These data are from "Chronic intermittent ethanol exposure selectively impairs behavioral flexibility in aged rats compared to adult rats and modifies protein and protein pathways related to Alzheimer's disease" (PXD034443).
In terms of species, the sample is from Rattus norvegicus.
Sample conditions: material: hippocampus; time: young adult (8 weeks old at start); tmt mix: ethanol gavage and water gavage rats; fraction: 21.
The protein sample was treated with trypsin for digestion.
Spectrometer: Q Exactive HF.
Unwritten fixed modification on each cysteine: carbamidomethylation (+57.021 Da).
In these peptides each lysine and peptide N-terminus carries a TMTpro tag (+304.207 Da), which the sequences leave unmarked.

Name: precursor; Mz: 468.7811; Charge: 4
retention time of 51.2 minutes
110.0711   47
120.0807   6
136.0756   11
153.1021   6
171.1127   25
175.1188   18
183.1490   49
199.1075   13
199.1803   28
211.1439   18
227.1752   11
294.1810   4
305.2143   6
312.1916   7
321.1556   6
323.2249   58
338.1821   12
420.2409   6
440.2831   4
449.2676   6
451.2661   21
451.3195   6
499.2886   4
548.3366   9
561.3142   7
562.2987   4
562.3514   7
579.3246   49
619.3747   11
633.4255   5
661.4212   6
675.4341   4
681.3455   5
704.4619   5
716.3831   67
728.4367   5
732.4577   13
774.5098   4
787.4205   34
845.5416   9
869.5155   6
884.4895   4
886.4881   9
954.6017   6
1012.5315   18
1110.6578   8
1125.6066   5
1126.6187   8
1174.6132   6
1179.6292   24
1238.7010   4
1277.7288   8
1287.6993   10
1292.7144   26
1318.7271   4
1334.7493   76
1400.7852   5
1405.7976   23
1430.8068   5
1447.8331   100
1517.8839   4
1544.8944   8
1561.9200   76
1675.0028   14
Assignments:
110.0711,imm H
136.0756,imm Y
175.1188,y1
305.2143,intact tag
321.1556,y2-NH3
338.1821,y2
451.2661,y3
561.3142,y4-H2O
562.2987,y4-NH3
579.3246,y4
716.3831,y5
787.4205,y6
886.4881,y7
1012.5315,y9-H2O
1125.6066,y10-H2O
1238.7010,y11-H2O
First choice: TPILLGSVAHQIYR
Estimated confidence: firm
Modifications: only the fixed ones
Chemical formula: C80[13C]7H143N21[15N]2O22
Calculated mass: 1871.0954 Da
Precursor error: -0.0 ppm
Intensity explained: 30%
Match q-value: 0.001
Measured neutral mass: 1871.095 Da
Order taken from the database: T1-S7